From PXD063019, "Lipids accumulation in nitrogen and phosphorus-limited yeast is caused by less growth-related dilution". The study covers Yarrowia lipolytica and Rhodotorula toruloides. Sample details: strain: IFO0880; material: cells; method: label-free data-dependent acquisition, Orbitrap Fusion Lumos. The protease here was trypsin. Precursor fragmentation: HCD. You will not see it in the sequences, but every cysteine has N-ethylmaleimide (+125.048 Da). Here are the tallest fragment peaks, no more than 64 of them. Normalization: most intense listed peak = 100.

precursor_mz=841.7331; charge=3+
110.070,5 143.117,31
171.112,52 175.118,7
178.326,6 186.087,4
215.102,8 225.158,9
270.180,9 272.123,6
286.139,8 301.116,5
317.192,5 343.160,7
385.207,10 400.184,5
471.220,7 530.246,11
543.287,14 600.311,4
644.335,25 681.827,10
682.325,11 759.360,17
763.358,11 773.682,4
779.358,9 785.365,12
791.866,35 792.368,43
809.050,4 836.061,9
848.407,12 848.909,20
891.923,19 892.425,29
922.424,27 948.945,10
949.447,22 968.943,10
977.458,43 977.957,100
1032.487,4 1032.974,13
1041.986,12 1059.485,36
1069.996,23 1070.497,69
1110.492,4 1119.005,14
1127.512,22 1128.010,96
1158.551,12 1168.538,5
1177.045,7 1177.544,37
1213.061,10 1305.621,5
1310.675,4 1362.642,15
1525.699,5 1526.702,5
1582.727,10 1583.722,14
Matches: {"VAVDGQGNSLGYGFVHYDTPEAAR": 0.99}
Modifications: none | Formula: C111H163N31O37 | Calculated mass: 2522.1826 Da | Precursor mass error: -2.0 ppm | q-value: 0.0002 | Observed mass: 2522.177 Da
Marked peaks:
110.070 → imm. H
143.117 → a2+
171.112 → b2+
175.118 → y1+
186.087 → internal GQ
215.102 → internal VD
270.180 → b3+
272.123 → internal VDG
286.139 → internal AVD
301.116 → internal DGQ
317.192 → y3+
343.160 → internal AVDG
385.207 → b4+
400.184 → internal VDGQ
530.246 → y9++
543.287 → y5+
644.335 → y6+
681.827 → y12++
682.325 → y12++ M+1
759.360 → y7+
763.358 → y13++
791.866 → y14++
792.368 → y14++ M+1
836.061 → precursor-NH3+++
848.407 → y15++
848.909 → y15++ M+1
891.923 → y16++
892.425 → y16++ M+1
922.424 → y8+
948.945 → y17++
949.447 → y17++ M+1
968.943 → y18-NH3++
977.458 → y18++
1032.487 → y19-H2O++
1032.974 → y19-NH3++
1059.485 → y9+
1069.996 → y20++
1119.005 → y21-NH3++
1127.512 → y21++
1158.551 → y10+
1168.538 → y22-NH3++
1177.045 → y22++
1305.621 → y11+
1362.642 → y12+
1525.699 → y13+
1526.702 → y13+ M+1
1582.727 → y14+
1583.722 → y14+ M+1